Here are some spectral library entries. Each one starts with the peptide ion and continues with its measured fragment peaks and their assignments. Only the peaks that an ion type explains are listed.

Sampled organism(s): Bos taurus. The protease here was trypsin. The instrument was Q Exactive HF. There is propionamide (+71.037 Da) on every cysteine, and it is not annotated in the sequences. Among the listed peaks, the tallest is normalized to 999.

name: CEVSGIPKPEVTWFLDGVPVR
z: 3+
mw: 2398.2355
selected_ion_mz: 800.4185
Mz: [175.12,183.15,201.12,211.14,226.16,227.10,229.12,276.10,286.14,304.10,354.21,371.24,403.16,454.27,490.20,527.33,642.36,652.37,660.29,755.44,757.90,870.46,902.51,955.53,999.04,999.55,1048.58,1088.57,1189.62,1311.64,1514.79,1739.97]
h: [225,226,213,132,693,122,136,480,121,999,141,418,404,393,129,999,727,191,131,682,147,395,816,157,280,511,532,262,235,191,585,226]
label: ["y1","internal IP-CO","internal VT","internal IP","internal PK","internal PE","internal EV","a2","internal LDG","b2","y3-NH3","y3","b3","internal KPEV","b4","y5","y6","internal PKPEVT","b6","y7","y13 2+","y15 2+","y8","y17 2+","y18 2+","y18 2+ iso1","y19 2+","y9","y10","b12","y13","y15"]
Estimated confidence: 99%

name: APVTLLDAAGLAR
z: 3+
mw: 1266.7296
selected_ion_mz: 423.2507
Mz: [175.12,246.16,416.26,487.30,673.36,710.41]
h: [208,173,999,435,177,343]
label: ["y1","y2","y4","y5","y7","b7"]
Estimated confidence: 99%

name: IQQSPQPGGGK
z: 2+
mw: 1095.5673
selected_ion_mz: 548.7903
Mz: [84.08,86.10,101.07,129.10,147.11,225.12,242.15,257.13,415.23,483.24,640.34,727.37,838.41,855.42]
h: [125,999,125,258,154,153,460,86,737,114,240,249,240,123]
label: ["imm. K-NH3","imm. L/I","imm. Q","y1-H2O","y1","b2-NH3","b2","internal QQ","y5","y10-H2O 2+","y7","y8","y9-NH3","y9"]
Estimated confidence: 99%

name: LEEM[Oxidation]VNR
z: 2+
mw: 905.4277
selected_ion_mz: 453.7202
Mz: [72.08,84.04,86.10,102.06,112.09,175.12,215.14,243.13,289.16,388.23,471.27,535.26,600.31,664.31,729.35,793.34]
h: [92,45,999,69,50,180,400,275,119,69,55,80,176,193,58,88]
label: ["imm. V","imm. E-H2O","imm. L/I","imm. E","imm. R-NH3","y1","a2","b2","y2","y3","y4-CH4SO","y4","y5-CH4SO","y5","y6-CH4SO","y6"]
Estimated confidence: 99%

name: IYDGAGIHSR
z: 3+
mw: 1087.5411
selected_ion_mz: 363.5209
Mz: [86.10,110.07,136.08,145.06,173.06,175.12,200.11,244.09,249.16,251.10,262.15,279.10,285.16,301.11,320.68,336.12,349.19,397.70,399.21,406.71,488.23,512.29,569.31,640.35,697.38,812.41]
h: [999,82,440,19,87,76,31,31,120,60,66,57,74,35,39,40,86,17,161,68,31,22,167,39,121,71]
label: ["imm. L/I","imm. H","imm. Y","internal DG-CO","internal DG","y1","y3 2+","internal DGA","a2","internal YD-CO","y2","internal YD","y5 2+","internal DGAG","y6 2+","internal YDG","y7 2+","y8-H2O 2+","y3","y8 2+","y9 2+","y4","y5","y6","y7","y8"]
Estimated confidence: 99%

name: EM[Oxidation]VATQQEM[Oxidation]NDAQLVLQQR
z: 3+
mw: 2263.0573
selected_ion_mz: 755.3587
Mz: [175.12,213.09,230.08,230.11,242.15,257.12,259.07,262.08,277.09,286.15,301.11,303.18,358.14,376.16,377.11,413.22,414.21,429.18,431.24,447.19,527.29,530.23,544.32,548.24,643.39,658.28,676.30,786.35,787.33,804.35,867.50,884.53,915.39,916.37,933.39,955.57,1062.42,1070.59,1331.67]
h: [143,54,60,42,49,45,418,48,280,58,44,268,423,205,67,53,77,215,458,167,76,156,999,113,936,88,75,51,43,82,78,461,59,73,57,310,55,112,48]
label: ["y1","b2-CH4SO","internal ND","internal TQ","internal QL","internal QQ","b2-H2O","internal M[Oxidation]N","b2","y2-NH3","internal NDA","y2","b3-H2O","b3","internal M[Oxidation]ND","y3-H2O","y3-NH3","b4-H2O","y3","b4","y4-NH3","b5-H2O","y4","b5","y5","b6-H2O","b6","b7-H2O","b7-NH3","b7","y7-NH3","y7","b8-H2O","b8-NH3","b8","y8","b9-H2O","y9","y11"]
Estimated confidence: 99%